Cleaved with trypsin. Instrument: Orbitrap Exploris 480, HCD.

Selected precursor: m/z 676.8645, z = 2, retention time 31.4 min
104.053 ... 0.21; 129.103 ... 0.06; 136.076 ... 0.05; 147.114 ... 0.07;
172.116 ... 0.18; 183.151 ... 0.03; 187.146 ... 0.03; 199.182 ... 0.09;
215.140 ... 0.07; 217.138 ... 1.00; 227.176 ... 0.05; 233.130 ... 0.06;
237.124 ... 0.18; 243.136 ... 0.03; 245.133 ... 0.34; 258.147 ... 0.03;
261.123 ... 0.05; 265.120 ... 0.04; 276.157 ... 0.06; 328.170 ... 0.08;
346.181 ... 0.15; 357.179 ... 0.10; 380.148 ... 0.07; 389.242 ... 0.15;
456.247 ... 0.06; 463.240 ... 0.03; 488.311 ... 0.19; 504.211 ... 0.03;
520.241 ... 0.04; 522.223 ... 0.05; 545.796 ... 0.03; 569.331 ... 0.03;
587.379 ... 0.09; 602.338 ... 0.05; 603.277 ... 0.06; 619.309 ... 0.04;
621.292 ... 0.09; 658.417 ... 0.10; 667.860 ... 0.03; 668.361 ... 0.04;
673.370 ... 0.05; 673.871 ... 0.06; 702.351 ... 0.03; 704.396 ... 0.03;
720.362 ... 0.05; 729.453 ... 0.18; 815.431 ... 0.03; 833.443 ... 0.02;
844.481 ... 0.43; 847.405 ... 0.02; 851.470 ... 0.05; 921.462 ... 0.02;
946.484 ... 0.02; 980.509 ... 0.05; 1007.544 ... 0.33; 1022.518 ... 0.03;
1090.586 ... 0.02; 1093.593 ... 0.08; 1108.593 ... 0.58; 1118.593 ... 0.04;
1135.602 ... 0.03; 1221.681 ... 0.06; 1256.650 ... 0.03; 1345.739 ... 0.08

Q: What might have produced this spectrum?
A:
1. MLTYDAAVVLEK - confident

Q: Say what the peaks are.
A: 104.053 imm. M, 129.103 y1-H2O, 136.076 imm. Y, 147.114 y1, 187.146 int. LT-CO, 215.140 int. LT, 217.138 a2, 237.124 int. TY-CO, 243.136 int. LE, 245.133 b2, 258.147 y2-H2O, 265.120 int. TY, 276.157 y2, 328.170 b3-H2O, 346.181 b3, 357.179 int. DAAV, 380.148 int. TYD, 389.242 y3, 488.311 y4, 545.796 y10-H2O²⁺, 587.379 y5, 602.338 y11-H2O²⁺, 658.417 y6, 667.860 prec-H2O²⁺, 668.361 prec-H2O²⁺ M+1, 729.453 y7, 844.481 y8, 847.405 b8-H2O, 1007.544 y9, 1090.586 y10-H2O, 1108.593 y10, 1221.681 y11
Probable second peptide in the scan: IILENVPILTTGTERETK (3+, m/z 676.39): 227.176 b2, 921.462 y8, 1022.518 y9, 1135.602 y10, 1345.739 y12